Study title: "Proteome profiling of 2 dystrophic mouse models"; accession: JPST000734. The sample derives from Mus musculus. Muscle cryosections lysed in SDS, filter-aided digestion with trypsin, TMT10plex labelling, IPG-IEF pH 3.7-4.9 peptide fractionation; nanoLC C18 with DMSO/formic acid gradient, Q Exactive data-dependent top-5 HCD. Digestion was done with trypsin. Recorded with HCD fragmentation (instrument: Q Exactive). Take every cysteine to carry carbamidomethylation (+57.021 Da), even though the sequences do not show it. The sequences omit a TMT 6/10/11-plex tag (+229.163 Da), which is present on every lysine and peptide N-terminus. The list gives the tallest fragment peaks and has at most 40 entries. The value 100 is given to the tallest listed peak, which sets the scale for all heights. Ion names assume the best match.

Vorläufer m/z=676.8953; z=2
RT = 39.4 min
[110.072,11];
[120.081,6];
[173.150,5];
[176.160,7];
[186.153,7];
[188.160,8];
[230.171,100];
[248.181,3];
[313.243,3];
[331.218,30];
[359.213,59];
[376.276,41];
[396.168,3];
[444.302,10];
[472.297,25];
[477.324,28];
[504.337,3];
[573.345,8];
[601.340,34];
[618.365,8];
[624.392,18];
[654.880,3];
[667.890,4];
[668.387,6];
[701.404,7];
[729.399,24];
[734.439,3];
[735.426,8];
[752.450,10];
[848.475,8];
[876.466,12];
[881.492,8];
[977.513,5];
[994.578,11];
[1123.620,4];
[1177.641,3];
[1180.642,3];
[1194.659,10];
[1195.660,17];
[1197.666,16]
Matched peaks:
ion	m/z
y1	376.276
y2	477.324
y3	624.392
y4	752.450
y5	881.492
y6	994.578
b1	359.213
b2	472.297
b3	601.340
b4	729.399
b5	876.466
b6	977.513
y4-H2O	734.439
y4-NH3	735.426
a1	331.218
a2	444.302
a3	573.345
a4	701.404
a5	848.475
parent-H2O++	667.890
parent-NH3++	668.387
Imm-F	120.081
whole tag	230.171
Putative peptide: ELEQFTK
Reliability: near certain, 99%
PTMs: only the fixed ones
Formula: C56[13C]8H103N11[15N]2O18
Monoisotopic mass: 1351.7753 Da
Precursor mass error: +0.5 ppm
Explained intensity: 80%
Backbone bonds with an ion: 6 of 6
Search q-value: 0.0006
From protein: NADH dehydrogenase [ubiquinone] 1 beta subcomplex subunit 10 (Ndufb10, Q9DCS9)
Location: 128-134
Species: Mus musculus
Measured neutral mass: 1351.776 Da